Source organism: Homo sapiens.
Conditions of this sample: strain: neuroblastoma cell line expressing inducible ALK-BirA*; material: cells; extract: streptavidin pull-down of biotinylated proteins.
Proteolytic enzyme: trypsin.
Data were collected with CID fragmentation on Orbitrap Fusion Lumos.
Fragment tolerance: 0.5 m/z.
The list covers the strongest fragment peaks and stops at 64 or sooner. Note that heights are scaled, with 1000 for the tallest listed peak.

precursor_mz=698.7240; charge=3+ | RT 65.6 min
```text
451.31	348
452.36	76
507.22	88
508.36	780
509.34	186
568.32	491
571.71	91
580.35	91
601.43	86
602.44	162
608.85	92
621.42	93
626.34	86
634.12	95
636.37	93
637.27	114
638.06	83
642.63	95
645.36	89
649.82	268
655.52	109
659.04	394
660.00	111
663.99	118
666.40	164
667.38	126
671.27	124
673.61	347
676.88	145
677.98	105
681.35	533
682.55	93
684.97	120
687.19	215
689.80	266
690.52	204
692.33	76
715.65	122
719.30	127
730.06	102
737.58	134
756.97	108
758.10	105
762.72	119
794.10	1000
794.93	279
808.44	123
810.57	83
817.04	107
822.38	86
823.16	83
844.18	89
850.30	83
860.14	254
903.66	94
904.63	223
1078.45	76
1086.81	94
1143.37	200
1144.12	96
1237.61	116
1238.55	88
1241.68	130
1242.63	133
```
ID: [+304.2071]-DSEPLGIEEAQIGK[+304.2071]
How sure: near certain, 99%
Competing matches: n/a
PTMs: a TMTpro tag on the N-terminus and a TMTpro tag on K14; Elemental formula: C79[13C]14H154N18[15N]4O31; Monoisotopic mass: 2093.1501 Da; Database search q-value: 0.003; Protein match: DNA-directed RNA polymerase I subunit RPA1 (POLR1A, O95602); Measured neutral mass: 2093.150 Da; Order taken from the database: D1-S2, L5-G6, E8-A10
Labelled peaks:
y1: 451.31
y1 M+1: 452.36
b2: 507.22
y2: 508.36
y2 M+1: 509.34
y3: 621.42
b3: 636.37
b10^2+: 673.61
y10^2+: 681.35
y11^2+: 730.06
b11^2+: 737.58
b12^2+: 794.10
b13^2+: 822.38
b6: 903.66
y7: 1078.45